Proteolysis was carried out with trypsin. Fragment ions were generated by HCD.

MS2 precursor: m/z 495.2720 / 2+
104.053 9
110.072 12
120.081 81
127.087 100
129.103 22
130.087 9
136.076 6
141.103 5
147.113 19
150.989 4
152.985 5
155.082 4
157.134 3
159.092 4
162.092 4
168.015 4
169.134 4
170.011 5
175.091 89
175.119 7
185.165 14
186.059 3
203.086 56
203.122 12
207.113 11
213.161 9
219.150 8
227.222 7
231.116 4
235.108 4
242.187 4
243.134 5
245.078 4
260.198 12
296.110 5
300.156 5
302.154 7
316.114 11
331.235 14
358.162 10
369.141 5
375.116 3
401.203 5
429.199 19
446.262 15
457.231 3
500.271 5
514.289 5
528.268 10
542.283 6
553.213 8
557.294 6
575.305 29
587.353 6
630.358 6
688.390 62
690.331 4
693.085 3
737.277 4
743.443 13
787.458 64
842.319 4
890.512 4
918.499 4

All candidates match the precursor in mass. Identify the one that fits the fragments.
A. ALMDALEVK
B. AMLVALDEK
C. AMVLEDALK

It is C, AMVLEDALK. Matched b and y ions per candidate: 2 for A, 5 for B and 10 for C.

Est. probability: 0.99
Assignments:
| m/z | ion |
|---|---|
| 104.053 | immonium M |
| 129.103 | y1-H2O |
| 130.087 | y1-NH3 |
| 147.113 | y1 |
| 175.091 | a2 |
| 185.165 | int VL-CO |
| 203.086 | b2 |
| 203.122 | int MV-CO |
| 213.161 | int VL |
| 231.116 | int MV |
| 242.187 | y2-H2O |
| 243.134 | int LE |
| 245.078 | int ED |
| 260.198 | y2 |
| 300.156 | int DAL |
| 302.154 | b3 |
| 316.114 | int EDA |
| 331.235 | y3 |
| 358.162 | int LED |
| 429.199 | int LEDA |
| 446.262 | y4 |
| 457.231 | int VLED |
| 557.294 | y5-H2O |
| 575.305 | y5 |
| 688.390 | y6 |
| 787.458 | y7 |
| 918.499 | y8 |